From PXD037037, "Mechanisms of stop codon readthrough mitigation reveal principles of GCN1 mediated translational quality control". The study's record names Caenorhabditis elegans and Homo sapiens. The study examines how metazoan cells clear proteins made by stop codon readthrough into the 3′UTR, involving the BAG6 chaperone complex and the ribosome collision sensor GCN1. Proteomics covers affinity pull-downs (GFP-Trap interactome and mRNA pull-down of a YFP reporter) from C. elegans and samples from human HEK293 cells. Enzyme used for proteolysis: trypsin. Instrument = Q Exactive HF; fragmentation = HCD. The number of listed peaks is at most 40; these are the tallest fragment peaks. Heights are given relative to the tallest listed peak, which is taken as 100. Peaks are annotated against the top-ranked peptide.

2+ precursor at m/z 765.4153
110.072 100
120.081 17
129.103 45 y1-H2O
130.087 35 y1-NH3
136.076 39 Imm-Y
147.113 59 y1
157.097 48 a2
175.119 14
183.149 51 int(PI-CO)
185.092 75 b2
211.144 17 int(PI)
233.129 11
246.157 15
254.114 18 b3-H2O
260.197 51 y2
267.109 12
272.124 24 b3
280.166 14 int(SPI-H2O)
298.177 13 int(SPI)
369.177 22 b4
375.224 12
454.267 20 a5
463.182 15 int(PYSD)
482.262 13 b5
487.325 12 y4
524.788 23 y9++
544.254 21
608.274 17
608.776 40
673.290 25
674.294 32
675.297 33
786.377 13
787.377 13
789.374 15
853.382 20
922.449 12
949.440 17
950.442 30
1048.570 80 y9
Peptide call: SPSPIPYSDVNLLK
Reliability: 99%
Mods: none
Molecular formula: C70H112N16O22
Intensity explained: 59%
Bonds covered: 7 of 13
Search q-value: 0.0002
Neutral mass: 1528.816 Da
Order not fixed by the main ion series: S1-P2, P6-V10, N11-L12